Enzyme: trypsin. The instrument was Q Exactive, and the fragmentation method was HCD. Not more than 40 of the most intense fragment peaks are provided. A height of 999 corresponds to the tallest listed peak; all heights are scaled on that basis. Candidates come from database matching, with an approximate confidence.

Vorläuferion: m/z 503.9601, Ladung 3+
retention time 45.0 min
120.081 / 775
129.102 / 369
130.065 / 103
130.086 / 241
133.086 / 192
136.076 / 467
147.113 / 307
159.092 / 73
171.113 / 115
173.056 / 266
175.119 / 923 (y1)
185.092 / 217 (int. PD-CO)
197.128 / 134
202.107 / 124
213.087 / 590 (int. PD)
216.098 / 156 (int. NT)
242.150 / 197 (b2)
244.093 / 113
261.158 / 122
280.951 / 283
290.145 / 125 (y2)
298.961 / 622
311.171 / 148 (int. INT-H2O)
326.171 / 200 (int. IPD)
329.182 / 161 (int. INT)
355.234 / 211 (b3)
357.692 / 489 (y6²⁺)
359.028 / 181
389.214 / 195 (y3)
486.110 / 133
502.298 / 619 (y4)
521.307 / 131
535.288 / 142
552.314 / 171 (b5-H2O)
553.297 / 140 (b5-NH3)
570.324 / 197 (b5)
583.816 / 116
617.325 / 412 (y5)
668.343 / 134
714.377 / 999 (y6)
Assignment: QLINTLIPDIVDR [99%]
Calculated mass: 1508.8562 Da
Precursor mass error: +1.5 ppm
Share of listed intensity explained: 54%
Bond coverage: 9 of 12
Residues the ladder does not order: Q1-L2, N4-T5